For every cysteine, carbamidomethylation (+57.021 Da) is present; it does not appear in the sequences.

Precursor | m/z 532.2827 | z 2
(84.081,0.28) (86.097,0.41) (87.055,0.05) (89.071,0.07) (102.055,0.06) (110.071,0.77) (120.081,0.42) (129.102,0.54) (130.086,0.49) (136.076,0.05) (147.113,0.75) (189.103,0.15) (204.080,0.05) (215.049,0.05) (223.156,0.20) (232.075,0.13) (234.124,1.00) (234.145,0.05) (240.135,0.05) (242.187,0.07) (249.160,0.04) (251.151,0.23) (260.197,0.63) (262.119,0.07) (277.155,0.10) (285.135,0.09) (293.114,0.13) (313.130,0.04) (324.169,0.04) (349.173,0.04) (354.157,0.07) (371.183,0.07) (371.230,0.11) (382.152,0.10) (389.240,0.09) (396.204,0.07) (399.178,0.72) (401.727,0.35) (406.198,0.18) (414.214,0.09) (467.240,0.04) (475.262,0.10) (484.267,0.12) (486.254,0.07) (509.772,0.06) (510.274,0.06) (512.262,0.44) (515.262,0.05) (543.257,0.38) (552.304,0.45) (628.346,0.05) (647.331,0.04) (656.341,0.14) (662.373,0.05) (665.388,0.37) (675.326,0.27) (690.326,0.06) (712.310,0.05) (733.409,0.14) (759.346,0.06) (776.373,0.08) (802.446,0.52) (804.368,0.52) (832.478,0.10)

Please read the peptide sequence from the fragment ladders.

In neutral form, the 2+ precursor at m/z 532.2827 has a mass of 1062.551 Da.

y ladder as read from the C-terminus, with water plus a proton (19.018) as the base:
y1 147.113: +128.095 = K
y2 260.197: +113.084 = L/I
y3 389.240: +129.043 = E
y4 552.304: +163.064 = Y
y5 665.388: +113.084 = L/I
Interval from the last y ion to the full peptide (MH+): 398.17 = a stretch of undetermined residues

b ladder, starting at 1.007 for a proton, read from the N-terminus:
b2 285.135: +284.128 = a gap (could be F + H, in either order)
b3 399.178: +114.043 = N
b4 512.262: +113.084 = L/I
b5 675.326: +163.064 = Y
b6 804.368: +129.042 = E
Gap from the last b ion to MH+ - H2O: 241.18 = a gap (could be K + L/I, in either order)

Together the steps give (284.128 Da)NLYELK, with each open stretch written as its mass. Any L could be I.

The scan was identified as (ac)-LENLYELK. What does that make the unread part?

(ac)-LE accounts for the 284.128 gap (calc. 284.137).
The peptide's calculated mass is 1062.560 Da.

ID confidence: good
Peaks accounted for:
mz,ion
147.11,y1
260.20,y2
389.24,y3
552.30,y4
665.39,y5
285.14,b2
399.18,b3
512.26,b4
675.33,b5
804.37,b6
129.10,y1-18
130.09,y1-17
242.19,y2-18
371.23,y3-18
382.15,b3-17
371.18,a3
484.27,a4
647.33,a5
776.37,a6
249.16,int LY-28
277.16,int LY
293.11,int YE
406.20,int LYE
84.08,K-17 immonium
86.10,L/I immonium
87.06,N immonium
102.06,E immonium
136.08,Y immonium